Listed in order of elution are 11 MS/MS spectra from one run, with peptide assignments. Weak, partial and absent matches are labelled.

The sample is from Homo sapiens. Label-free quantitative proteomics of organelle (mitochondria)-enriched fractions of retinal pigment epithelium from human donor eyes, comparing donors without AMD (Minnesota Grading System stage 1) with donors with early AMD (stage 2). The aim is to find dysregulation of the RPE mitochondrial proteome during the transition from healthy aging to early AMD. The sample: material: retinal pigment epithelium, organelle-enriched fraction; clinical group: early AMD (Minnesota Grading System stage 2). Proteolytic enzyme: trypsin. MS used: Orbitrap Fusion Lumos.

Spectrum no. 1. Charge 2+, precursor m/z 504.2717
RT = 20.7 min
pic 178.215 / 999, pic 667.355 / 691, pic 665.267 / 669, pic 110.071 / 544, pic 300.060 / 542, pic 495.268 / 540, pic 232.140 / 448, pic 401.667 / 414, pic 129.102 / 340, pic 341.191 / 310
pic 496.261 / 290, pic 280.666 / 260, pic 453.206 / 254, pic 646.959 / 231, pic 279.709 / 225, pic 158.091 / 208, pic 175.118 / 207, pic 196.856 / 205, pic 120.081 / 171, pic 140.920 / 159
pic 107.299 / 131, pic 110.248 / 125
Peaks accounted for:
  175.118 y1
  232.140 y2
  667.355 y7
  341.191 b3
  495.268 b5
  158.091 y1-NH3
  496.261 y5-NH3
Rank 1: PSRPGPPSGR (80%)

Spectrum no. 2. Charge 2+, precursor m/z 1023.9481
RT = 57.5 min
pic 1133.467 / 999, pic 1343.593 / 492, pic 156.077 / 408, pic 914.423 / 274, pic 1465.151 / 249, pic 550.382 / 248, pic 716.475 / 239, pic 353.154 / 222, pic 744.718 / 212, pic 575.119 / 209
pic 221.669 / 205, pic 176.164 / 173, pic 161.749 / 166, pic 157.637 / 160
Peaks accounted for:
  156.077 y1
  1133.467 y10
  1343.593 y12
  353.154 b4
  914.423 b9
Rank 1: AGHSSYTPLPGSNYSEGWH (60%)

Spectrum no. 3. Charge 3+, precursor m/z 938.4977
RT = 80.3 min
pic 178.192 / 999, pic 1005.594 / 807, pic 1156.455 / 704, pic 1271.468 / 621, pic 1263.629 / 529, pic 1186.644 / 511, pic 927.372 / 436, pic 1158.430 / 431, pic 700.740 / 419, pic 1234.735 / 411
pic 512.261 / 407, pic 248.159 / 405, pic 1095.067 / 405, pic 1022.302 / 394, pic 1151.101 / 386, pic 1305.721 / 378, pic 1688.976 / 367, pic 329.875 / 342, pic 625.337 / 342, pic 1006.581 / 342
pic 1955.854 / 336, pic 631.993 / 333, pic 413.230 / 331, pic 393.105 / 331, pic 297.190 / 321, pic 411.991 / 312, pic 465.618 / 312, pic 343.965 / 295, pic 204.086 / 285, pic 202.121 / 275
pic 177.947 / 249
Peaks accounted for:
  248.159 y2
  1005.594 y9
  1234.735 y11
  1151.101 y22(2+)
  1186.644 y23(2+)
  512.261 b5
  625.337 b6
Rank 1: GVFHAIVSGGHEC[Carbamidomethyl]GVATKPGIYTLLTK at M+1 (60%)

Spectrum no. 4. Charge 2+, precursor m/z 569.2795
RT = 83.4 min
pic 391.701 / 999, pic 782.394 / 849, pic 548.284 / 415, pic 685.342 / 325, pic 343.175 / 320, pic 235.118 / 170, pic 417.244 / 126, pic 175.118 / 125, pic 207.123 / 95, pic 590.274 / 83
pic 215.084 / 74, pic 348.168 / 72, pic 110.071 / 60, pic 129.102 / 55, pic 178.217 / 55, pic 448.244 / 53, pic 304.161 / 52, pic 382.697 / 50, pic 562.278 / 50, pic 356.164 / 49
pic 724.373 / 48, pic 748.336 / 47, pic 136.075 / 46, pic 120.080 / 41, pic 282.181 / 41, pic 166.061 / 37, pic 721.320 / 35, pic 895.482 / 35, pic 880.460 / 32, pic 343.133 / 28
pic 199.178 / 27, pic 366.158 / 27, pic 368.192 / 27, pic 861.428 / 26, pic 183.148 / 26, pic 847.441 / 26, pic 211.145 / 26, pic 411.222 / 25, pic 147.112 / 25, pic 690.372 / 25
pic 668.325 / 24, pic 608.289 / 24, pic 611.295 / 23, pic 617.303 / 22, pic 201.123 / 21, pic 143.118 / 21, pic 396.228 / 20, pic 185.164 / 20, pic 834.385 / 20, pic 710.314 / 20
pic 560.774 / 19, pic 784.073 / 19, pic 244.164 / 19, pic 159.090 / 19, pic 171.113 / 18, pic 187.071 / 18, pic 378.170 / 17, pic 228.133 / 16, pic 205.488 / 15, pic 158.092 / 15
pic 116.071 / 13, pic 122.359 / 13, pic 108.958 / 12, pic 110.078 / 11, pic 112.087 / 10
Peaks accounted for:
  175.118 y1
  304.161 y2
  417.244 y3
  548.284 y4
  685.342 y5
  343.175 y5(2+)
  782.394 y6
  391.701 y6(2+)
  895.482 y7
  448.244 y7(2+)
  356.164 b3
  590.274 b5
  721.320 b6
  158.092 y1-NH3
  668.325 y5-NH3
  382.697 y6-H2O(2+)
  215.084 a2
  562.278 a5
  183.148 internal-LP-CO
  207.123 internal-PH-CO
  211.145 internal-LP
  235.118 internal-PH
  366.158 internal-PHM
  110.071 immonium H
  112.087 immonium R-NH3
Rank 1: C[Pyro-carbamidomethyl]VLPHMIER (75%)

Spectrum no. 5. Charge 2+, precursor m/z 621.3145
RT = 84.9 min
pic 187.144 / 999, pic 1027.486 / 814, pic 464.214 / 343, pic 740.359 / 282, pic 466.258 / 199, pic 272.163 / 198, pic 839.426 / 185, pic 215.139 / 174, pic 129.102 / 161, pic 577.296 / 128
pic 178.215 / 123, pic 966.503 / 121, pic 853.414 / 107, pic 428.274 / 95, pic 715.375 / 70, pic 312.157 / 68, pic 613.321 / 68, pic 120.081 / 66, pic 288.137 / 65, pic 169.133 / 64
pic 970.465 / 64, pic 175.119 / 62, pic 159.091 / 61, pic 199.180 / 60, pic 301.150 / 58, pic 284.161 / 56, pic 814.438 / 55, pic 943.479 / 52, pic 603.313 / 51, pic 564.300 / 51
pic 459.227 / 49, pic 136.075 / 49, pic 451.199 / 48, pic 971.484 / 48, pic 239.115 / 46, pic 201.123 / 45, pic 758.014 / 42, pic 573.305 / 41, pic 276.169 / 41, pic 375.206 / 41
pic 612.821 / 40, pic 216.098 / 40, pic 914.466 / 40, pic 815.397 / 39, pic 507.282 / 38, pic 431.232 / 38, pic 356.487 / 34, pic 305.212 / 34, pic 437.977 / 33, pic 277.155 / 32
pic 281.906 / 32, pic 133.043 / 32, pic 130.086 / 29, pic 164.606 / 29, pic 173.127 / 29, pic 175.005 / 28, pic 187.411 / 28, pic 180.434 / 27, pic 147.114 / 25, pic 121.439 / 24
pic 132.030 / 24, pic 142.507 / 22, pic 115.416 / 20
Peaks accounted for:
  147.114 y1
  301.150 y3
  464.214 y4
  577.296 y5
  740.359 y6
  839.426 y7
  970.465 y8
  1027.486 y9
  215.139 b2
  272.163 b3
  129.102 y1-H2O
  130.086 y1-NH3
  187.144 a2
  277.155 internal-YI
  288.137 internal-GMV
  451.199 internal-GMVY
  136.075 immonium Y
Rank 1: TLGMVYIYD[Dehydrated]GK (90%)
Monoisotopic mass: 1240.6162 Da
Bond coverage: 8 of 10
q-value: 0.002

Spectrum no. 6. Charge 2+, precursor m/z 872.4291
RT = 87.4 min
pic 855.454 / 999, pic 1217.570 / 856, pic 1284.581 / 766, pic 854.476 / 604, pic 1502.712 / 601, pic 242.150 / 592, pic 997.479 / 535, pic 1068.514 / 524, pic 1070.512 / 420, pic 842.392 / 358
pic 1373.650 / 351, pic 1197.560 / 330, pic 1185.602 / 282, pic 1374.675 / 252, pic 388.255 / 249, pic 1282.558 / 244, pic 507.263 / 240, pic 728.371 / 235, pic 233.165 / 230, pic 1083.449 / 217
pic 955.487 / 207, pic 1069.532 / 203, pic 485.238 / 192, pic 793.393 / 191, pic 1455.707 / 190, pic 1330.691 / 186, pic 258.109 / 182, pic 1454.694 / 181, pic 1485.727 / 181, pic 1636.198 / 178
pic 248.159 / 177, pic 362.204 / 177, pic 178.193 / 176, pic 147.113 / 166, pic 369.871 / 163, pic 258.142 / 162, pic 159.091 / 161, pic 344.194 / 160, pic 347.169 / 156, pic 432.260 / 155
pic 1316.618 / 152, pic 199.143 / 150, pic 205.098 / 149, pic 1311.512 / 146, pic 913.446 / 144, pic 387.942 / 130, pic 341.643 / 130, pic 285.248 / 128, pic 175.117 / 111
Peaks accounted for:
  147.113 y1
  248.159 y2
  507.263 y4
  793.393 y7
  997.479 y9
  1068.514 y10
  1197.560 y11
  1284.581 y12
  1454.694 y14
  347.169 b4
  258.109 internal-EAG
  258.142 internal-GLS
  1455.707 y14 13C
Rank 1: AAFGLSEAGFNTAC[Carbamidomethyl]VTK (90%)
Monoisotopic mass: 1742.8298 Da
Bond coverage: 10 of 16

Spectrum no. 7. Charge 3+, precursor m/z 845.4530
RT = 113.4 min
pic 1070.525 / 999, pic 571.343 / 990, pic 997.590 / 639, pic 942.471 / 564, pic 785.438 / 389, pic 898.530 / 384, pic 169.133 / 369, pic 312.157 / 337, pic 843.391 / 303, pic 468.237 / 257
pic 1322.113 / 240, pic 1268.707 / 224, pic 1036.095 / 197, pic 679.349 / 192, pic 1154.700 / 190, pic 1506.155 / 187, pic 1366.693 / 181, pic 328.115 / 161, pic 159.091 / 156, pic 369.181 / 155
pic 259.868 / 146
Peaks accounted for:
  571.343 y5
  785.438 y7
  898.530 y8
  997.590 y9
  1268.707 y12
  843.391 b7
  942.471 b8
  1070.525 b9
  312.157 internal-PVD
  328.115 internal-DPD
Rank 1: YIDHVSQVQPVDGVVLVDPDLVK (90%)
Monoisotopic mass: 2533.3428 Da
Bond coverage: 8 of 22
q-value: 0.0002

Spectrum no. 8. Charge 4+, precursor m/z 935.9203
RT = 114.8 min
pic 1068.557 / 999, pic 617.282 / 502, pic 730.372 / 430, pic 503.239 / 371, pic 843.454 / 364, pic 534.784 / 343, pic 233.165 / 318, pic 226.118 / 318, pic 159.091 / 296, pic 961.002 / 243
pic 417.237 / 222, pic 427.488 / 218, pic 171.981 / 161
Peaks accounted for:
  503.239 y4
  617.282 y5
  730.372 y6
  843.454 y7
  1068.557 y9
  534.784 y9(2+)
  233.165 a2
  226.118 internal-PQ
  159.091 immonium W
Rank 1: FIPDPNAEKPDDWNEDTDGEWEAPQILNPAC[Carbamidomethyl]R at M+1 (60%)

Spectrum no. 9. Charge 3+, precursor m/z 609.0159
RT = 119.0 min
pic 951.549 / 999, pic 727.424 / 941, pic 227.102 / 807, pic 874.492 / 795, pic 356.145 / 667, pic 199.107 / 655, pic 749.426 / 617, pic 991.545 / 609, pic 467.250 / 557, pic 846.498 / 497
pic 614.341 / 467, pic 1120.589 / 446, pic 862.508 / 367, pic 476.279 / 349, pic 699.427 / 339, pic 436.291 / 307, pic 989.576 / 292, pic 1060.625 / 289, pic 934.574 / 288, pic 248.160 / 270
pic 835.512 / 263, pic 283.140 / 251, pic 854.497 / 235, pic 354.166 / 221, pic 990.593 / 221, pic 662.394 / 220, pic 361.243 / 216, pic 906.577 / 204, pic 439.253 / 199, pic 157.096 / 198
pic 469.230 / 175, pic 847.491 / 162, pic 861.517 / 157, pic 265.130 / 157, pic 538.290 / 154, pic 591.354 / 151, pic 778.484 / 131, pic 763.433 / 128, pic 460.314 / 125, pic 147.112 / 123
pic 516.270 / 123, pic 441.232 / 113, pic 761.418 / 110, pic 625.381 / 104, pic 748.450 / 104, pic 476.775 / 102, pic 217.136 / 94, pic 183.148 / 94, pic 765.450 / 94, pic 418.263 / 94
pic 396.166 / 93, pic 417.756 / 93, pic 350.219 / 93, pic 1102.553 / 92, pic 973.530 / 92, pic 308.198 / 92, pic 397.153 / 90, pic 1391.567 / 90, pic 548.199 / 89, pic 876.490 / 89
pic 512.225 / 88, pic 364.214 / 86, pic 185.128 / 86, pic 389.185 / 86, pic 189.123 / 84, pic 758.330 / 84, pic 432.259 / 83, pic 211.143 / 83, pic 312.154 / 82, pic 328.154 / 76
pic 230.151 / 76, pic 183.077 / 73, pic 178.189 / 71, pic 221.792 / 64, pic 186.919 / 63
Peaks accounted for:
  189.123 y2
  516.270 y5
  854.497 y8
  951.549 y9
  476.279 y9(2+)
  614.341 b5
  727.424 b6
  364.214 b6(2+)
  874.492 b7
  699.427 a6
  846.498 a7
  308.198 internal-PPL
  436.291 internal-PPLK
Rank 1: VRFPNLFPPLKPETVA (90%)
Monoisotopic mass: 1824.0298 Da
Bond coverage: 6 of 15
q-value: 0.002

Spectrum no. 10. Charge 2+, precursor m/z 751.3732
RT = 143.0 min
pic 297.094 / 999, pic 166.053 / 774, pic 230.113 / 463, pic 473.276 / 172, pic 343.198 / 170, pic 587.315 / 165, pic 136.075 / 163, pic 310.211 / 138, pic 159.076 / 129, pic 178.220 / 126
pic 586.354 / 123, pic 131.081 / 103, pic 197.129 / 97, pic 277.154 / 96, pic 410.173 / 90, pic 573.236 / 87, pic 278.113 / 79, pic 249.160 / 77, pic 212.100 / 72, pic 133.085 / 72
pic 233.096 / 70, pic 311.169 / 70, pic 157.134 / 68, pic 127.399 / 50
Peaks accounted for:
  166.053 y1
  297.094 y2
  410.173 y3
  573.236 y4
  159.076 b2
  230.113 b3
  343.198 b4
  233.096 y2-CH4SO
  212.100 b3-H2O
  131.081 a2
  197.129 internal-PV
  249.160 internal-IY-CO
  277.154 internal-IY
  278.113 internal-YN
  310.211 internal-PVI
  311.169 internal-NPV
  473.276 internal-PVIY
  586.354 internal-PVIYI
  136.075 immonium Y
Rank 1: SAAIYNPVIYIMM[Oxidation] (95%)
Monoisotopic mass: 1500.7357 Da
Bond coverage: 7 of 12
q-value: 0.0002

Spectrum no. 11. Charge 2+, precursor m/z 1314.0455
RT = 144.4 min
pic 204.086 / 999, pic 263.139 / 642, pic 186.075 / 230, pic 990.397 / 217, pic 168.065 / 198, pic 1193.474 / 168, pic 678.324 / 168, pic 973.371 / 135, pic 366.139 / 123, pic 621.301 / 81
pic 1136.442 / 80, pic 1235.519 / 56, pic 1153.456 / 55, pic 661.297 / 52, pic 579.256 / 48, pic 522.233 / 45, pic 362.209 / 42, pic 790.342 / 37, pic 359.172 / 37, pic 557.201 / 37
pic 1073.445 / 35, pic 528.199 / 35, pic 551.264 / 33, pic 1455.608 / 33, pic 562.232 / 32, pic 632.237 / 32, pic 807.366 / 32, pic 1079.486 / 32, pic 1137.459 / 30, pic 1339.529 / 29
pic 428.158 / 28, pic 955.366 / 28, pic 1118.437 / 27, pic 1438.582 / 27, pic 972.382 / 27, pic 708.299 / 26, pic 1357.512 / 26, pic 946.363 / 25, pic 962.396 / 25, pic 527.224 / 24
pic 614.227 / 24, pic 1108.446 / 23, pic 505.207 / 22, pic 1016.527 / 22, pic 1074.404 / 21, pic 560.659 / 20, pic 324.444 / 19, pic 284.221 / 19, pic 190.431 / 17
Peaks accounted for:
  505.207 b4
  1339.529 b11
  359.172 y3-H2O
  1118.437 y18-NH3(2+)
Rank 1: MELMFAEWEDGERFSFEDSDR at M+1 (40%)